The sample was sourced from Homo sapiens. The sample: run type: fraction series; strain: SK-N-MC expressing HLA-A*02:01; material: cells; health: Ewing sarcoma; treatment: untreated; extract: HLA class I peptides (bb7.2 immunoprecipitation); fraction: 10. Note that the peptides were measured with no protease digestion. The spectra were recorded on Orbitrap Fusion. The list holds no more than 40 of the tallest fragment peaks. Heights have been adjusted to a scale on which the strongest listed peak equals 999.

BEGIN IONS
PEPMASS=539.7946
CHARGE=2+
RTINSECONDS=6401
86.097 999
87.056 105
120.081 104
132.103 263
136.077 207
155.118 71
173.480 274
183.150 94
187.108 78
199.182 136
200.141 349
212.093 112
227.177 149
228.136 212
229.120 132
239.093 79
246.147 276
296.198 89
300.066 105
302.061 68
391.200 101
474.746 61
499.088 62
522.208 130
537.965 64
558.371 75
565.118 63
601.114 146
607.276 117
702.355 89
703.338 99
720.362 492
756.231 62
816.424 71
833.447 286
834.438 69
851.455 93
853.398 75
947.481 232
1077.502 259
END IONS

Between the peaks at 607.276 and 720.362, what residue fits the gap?
The gap is 113.086, which matches leucine or isoleucine (L/I), residue mass 113.084.

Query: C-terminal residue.
L/I = leucine or isoleucine.

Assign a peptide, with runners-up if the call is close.
NLYTDIINI (99%)

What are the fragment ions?
y1+ 132.103 | y2+ 246.147 | y7+ 851.455 | b2+ 228.136 | b3+ 391.200 | b5+ 607.276 | b6+ 720.362 | b7+ 833.447 | b8+ 947.481 | y2-NH3+ 229.120 | y7-NH3+ 834.438 | b6-H2O+ 702.355 | b6-NH3+ 703.338 | b7-NH3+ 816.424 | a1+ 87.056 | a2+ 200.141 | int(II-CO) 199.182 | int(II) 227.177 | L/I immonium 86.097 | Y immonium 136.077